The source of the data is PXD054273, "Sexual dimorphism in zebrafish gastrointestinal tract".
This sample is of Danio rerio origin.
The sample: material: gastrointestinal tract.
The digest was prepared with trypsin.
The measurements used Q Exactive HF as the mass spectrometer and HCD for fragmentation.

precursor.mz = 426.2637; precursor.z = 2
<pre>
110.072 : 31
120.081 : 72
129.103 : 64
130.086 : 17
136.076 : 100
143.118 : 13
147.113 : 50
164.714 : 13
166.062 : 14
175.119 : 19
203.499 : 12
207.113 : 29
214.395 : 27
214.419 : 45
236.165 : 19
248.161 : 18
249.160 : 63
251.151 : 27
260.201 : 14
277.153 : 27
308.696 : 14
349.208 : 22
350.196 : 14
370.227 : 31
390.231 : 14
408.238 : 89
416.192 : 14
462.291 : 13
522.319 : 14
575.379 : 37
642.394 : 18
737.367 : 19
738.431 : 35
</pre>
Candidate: LYLLTTK
Certainty: confident
Also possible: none found
PTMs: none
Theoretical neutral mass: 850.5164 Da
Precursor error: -4.2 ppm
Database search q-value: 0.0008
Measured neutral mass: 850.513 Da
Fragment assignments: 129.103 (y1-H2O); 130.086 (y1-NH3); 136.076 (imm. Y); 147.113 (y1); 248.161 (y2); 249.160 (a2); 277.153 (b2); 349.208 (y3); 390.231 (b3); 462.291 (y4); 575.379 (y5); 738.431 (y6)